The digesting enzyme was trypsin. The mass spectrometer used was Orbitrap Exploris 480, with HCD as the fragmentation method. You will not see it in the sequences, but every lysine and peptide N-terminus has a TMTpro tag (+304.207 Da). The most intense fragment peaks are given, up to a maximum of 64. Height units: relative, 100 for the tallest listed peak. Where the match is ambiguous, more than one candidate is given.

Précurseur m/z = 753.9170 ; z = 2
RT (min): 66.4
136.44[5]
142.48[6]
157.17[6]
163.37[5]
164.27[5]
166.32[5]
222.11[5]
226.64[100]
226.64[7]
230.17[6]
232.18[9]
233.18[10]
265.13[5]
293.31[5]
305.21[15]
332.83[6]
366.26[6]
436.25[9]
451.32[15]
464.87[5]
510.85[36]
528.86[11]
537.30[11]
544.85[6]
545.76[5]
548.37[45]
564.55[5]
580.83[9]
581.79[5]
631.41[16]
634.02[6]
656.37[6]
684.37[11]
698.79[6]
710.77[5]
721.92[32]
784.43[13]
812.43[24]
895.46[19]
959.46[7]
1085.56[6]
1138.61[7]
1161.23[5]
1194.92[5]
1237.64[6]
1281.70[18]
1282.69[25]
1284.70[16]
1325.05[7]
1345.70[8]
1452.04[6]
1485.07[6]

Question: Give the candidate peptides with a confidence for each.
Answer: MTFQM[Oxidation]PK 99%

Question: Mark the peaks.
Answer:
ion	m/z
y2	548.37
prec-CH4SO²⁺	721.92
b4	812.43
b5-CH4SO	895.46
y3-CH4SO	631.41
y1	451.32
cleaved tag	305.21
a4	784.43
b3	684.37
b2	537.30
b1	436.25
b5	959.46
a3	656.37

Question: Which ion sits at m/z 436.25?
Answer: What appears at m/z 436.25 is b1, namely the first residue (M), charge 1+.

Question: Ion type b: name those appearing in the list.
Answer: b1, b2, b3, b4 and b5.

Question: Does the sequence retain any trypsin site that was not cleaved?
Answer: No missed sites.

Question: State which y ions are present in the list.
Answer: y1 and y2.